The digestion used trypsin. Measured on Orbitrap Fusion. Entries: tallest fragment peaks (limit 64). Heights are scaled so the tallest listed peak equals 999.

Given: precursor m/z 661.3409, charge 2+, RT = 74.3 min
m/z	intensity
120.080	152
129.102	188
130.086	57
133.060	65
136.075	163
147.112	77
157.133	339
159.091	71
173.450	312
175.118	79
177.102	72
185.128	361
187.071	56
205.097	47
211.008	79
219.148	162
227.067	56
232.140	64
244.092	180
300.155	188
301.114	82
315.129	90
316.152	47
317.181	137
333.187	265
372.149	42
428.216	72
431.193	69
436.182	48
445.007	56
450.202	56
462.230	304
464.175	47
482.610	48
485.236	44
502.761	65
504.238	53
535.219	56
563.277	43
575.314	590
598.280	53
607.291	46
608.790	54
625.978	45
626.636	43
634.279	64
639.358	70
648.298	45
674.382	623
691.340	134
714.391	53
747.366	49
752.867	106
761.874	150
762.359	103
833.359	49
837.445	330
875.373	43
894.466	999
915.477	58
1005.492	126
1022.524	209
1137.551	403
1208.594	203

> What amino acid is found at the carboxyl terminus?
Arginine, written R.

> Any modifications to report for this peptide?
No, nothing to report.

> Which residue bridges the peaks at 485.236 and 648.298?
Here the gap is 163.062, a match for tyrosine (Y) with its residue mass of 163.063.

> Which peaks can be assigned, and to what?
- 175.118: y1
- 232.140: y2
- 333.187: y3
- 462.230: y4
- 575.314: y5
- 674.382: y6
- 837.445: y7
- 894.466: y8
- 1022.524: y9
- 1137.551: y10
- 1208.594: y11
- 185.128: b2
- 300.155: b3
- 428.216: b4
- 485.236: b5
- 648.298: b6
- 747.366: b7
- 1005.492: y9-17
- 502.761: y9-18^2
- 157.133: a2
- 187.071: internal AD
- 244.092: internal DQ
- 301.114: internal DQG
- 315.129: internal ADQ
- 372.149: internal ADQG
- 464.175: internal DQGY
- 136.075: imm(Y)

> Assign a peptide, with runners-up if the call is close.
IADQGYVLETGR (99%)

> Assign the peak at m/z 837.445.
The identity of the m/z 837.445 peak is y7: the last 7 residues (YVLETGR), charge 1+.

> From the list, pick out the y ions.
y1, y2, y3, y4, y5, y6, y7, y8, y9, y10 and y11.

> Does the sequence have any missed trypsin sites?
No missed sites.

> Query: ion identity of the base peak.
m/z: 894.466 | Ion: y8 | Description: the last 8 residues (GYVLETGR), charge 1+